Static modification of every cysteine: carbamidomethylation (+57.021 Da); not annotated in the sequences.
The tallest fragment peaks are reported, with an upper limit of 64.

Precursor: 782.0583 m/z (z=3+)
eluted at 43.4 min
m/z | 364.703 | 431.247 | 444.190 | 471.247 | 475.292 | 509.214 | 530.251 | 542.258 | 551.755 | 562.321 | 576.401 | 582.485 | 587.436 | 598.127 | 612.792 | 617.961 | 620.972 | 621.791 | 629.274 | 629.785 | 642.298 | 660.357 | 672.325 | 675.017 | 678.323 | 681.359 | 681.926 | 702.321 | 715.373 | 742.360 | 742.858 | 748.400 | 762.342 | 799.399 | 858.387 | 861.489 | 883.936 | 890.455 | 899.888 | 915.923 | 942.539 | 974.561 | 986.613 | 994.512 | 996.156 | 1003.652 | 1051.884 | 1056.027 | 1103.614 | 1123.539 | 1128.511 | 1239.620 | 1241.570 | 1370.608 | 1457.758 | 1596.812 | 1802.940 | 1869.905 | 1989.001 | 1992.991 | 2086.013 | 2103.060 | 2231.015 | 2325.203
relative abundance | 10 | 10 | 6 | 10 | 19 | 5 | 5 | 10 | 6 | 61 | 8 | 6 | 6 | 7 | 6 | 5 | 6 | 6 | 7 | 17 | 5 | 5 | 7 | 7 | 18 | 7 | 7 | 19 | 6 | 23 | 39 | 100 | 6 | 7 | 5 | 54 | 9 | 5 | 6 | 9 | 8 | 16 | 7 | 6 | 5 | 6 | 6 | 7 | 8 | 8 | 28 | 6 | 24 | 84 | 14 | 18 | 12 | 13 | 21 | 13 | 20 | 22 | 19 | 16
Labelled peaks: [(475.292, "y_4+"), (562.321, "y_5+"), (748.400, "y_6+"), (861.489, "y_7+"), (431.247, "y_7++"), (974.561, "y_8+"), (1103.614, "y_9+"), (1802.940, "y_15+"), (994.512, "y_17++"), (542.258, "b_5+"), (1128.511, "b_10+"), (1241.570, "b_11+"), (1370.608, "b_12+"), (742.360, "b_13++"), (1596.812, "b_14+"), (1869.905, "b_16+"), (1056.027, "b_18++"), (471.247, "int(DIEL)"), (742.858, "b_13++ isotope")]
Best candidate: IENGQGREEDIELLWSIQSK (probable, 90%)
Modifications: none
Elemental formula: C101H162N28O36
Precursor mass error: -7.5 ppm
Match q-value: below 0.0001
Observed mass: 2343.153 Da
Residues whose order the peaks leave open: I1-N3, G4-Q5, G6-D10, I17-Q18, S19-K20

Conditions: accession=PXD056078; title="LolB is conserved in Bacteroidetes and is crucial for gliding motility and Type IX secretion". Source organism: Flavobacterium johnsoniae. The peptides result from digestion with trypsin. Run on timsTOF Pro.